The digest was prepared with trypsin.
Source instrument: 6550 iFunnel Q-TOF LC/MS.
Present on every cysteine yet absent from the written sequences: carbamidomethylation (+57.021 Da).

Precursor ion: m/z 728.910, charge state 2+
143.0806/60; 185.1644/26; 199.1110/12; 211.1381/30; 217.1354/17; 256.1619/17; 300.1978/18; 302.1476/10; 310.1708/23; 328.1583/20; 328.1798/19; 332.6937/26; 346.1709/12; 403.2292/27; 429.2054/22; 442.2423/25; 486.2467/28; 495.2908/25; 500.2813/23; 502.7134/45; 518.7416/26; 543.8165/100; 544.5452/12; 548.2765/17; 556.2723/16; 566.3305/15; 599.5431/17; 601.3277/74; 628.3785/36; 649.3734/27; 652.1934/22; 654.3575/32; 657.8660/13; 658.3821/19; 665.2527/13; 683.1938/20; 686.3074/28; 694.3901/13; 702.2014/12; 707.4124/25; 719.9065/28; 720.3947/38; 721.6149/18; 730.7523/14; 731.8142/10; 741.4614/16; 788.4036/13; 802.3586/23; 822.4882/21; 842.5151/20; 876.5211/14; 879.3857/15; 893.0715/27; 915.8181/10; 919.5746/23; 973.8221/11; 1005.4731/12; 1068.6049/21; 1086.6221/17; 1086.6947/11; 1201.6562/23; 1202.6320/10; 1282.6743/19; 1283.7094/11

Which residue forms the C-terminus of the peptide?
It is arginine (R).

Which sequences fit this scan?
[Carbamyl]-VLDPFTIKPLDR
Confidence: very likely
Other possibilities: nothing close

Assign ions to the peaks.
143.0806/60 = b_1; 185.1644/26 = ?; 199.1110/12 = ?; 211.1381/30 = ?; 217.1354/17 = ?; 256.1619/17 = b_2; 300.1978/18 = ?; 302.1476/10 = ?; 310.1708/23 = ?; 328.1583/20 = ?; 328.1798/19 = ?; 332.6937/26 = ?; 346.1709/12 = ?; 403.2292/27 = y_3; 429.2054/22 = ?; 442.2423/25 = ?; 486.2467/28 = ?; 495.2908/25 = y_8^2; 500.2813/23 = y_4; 502.7134/45 = ?; 518.7416/26 = ?; 543.8165/100 = y_9^2; 544.5452/12 = ?; 548.2765/17 = ?; 556.2723/16 = ?; 566.3305/15 = ?; 599.5431/17 = ?; 601.3277/74 = y_10^2; 628.3785/36 = y_5; 649.3734/27 = ?; 652.1934/22 = ?; 654.3575/32 = ?; 657.8660/13 = y_11^2; 658.3821/19 = ?; 665.2527/13 = ?; 683.1938/20 = ?; 686.3074/28 = ?; 694.3901/13 = ?; 702.2014/12 = ?; 707.4124/25 = ?; 719.9065/28 = prec-H2O^2; 720.3947/38 = prec-NH3^2; 721.6149/18 = ?; 730.7523/14 = ?; 731.8142/10 = ?; 741.4614/16 = y_6; 788.4036/13 = ?; 802.3586/23 = ?; 822.4882/21 = ?; 842.5151/20 = y_7; 876.5211/14 = ?; 879.3857/15 = ?; 893.0715/27 = ?; 915.8181/10 = ?; 919.5746/23 = ?; 973.8221/11 = ?; 1005.4731/12 = ?; 1068.6049/21 = y_9-H2O; 1086.6221/17 = y_9; 1086.6947/11 = ?; 1201.6562/23 = y_10; 1202.6320/10 = ?; 1282.6743/19 = ?; 1283.7094/11 = ?

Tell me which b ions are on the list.
b1 and b2.